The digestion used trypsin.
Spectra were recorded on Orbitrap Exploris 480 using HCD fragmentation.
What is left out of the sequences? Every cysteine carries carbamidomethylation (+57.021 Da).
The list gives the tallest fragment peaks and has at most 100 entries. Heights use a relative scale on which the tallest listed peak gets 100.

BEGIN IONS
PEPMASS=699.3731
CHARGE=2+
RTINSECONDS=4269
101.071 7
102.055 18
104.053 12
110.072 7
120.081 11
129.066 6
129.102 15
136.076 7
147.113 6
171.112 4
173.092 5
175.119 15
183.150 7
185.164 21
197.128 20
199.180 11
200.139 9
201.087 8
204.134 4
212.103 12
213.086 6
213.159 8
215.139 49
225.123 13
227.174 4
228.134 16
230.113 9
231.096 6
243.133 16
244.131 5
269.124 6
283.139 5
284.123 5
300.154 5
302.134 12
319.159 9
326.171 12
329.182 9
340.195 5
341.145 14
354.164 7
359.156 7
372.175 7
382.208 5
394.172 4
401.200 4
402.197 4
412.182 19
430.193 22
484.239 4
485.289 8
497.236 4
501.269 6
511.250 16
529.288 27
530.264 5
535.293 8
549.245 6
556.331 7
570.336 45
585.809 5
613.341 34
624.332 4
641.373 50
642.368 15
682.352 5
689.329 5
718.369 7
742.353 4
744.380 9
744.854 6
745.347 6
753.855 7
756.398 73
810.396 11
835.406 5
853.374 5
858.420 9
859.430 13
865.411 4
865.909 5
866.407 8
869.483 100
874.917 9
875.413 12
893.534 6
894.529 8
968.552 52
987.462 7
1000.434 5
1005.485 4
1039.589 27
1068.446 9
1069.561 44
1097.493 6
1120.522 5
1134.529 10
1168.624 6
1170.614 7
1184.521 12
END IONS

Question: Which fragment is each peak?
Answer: 175.119 y1 +R, 570.336 y6, 641.373 y7 +A, 756.398 y8 +D, 869.483 y9 +I, 968.552 y10 +V, 1039.589 y11 +A, 1168.624 y12 +E, 129.066 b2 +GA, 230.113 b3 +T, 359.156 b4 +E, 430.193 b5 +A, 212.103 b3-H2O, 341.145 b4-H2O, 412.182 b5-H2O, 511.250 b6-H2O, 624.332 b7-H2O, 810.396 b9-H2O, 101.071 a2, 402.197 a5, 283.139 int APGG, 284.123 int DAP, 300.154 int EAV, 302.134 int ATE, 401.200 int TEAV, 102.055 Imm-E

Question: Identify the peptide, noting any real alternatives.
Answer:
#1 GATEAVIDAPGGAIR	99%

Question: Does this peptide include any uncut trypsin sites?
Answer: None were missed.